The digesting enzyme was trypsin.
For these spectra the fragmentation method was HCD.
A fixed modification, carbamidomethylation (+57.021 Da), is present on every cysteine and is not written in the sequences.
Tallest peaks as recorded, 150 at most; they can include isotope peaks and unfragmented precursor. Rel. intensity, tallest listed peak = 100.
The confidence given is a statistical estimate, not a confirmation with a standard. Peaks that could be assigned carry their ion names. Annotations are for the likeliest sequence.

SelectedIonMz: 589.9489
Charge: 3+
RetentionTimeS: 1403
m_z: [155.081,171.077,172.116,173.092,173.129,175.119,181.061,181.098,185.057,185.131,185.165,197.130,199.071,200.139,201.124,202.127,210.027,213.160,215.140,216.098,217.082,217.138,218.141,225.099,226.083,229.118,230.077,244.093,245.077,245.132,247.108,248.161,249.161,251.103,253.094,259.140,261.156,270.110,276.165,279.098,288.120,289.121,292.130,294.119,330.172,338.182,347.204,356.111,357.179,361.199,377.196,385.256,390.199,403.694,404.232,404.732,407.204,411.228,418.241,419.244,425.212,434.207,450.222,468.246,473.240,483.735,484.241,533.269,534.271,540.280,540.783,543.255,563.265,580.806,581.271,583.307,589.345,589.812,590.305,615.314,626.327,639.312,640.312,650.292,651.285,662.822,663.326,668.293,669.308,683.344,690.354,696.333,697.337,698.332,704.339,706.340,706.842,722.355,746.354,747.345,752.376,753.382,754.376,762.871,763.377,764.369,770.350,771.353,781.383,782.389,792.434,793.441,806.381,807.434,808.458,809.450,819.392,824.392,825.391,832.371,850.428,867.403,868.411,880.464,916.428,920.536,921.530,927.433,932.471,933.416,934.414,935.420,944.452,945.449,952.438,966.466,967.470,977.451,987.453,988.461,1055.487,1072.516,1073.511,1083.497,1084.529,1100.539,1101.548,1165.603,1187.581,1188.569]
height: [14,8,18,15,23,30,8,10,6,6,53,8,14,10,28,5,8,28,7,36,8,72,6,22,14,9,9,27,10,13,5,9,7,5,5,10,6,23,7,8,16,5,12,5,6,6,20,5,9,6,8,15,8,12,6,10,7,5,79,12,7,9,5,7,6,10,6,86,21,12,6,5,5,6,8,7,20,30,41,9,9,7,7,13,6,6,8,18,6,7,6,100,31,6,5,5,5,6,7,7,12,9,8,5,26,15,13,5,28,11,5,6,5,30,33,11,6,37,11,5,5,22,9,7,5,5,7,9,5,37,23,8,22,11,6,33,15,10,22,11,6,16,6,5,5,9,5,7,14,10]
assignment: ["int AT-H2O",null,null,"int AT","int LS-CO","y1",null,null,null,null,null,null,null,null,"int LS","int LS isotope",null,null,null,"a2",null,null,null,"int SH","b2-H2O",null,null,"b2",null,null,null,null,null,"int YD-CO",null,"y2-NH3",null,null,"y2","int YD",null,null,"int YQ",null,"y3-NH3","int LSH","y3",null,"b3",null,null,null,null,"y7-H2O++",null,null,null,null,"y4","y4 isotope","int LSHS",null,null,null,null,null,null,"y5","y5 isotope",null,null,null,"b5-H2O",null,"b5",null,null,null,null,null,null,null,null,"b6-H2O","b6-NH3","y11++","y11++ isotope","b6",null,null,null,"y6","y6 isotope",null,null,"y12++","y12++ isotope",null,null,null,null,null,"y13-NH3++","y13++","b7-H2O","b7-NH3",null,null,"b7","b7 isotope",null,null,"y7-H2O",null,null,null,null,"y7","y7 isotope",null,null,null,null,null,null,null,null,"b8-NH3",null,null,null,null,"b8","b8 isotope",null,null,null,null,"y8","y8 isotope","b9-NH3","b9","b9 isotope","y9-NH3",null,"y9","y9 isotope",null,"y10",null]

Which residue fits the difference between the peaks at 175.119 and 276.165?
The observed gap, 101.046, agrees with the residue mass of threonine (T), 101.048.

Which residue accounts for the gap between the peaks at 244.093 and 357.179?
Between the peaks lies a gap of 113.086, matching leucine or isoleucine (L/I), for which the residue mass is 113.084.

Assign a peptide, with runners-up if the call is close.
#1 NELSHSLYQYDAATR | 99%

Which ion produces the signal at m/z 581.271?
Identity of m/z 581.271: b5 - the first 5 residues (NELSH), charge 1+.

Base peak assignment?
You are looking at y6 at m/z 696.333, which corresponds to the last 6 residues (YDAATR), charge 1+.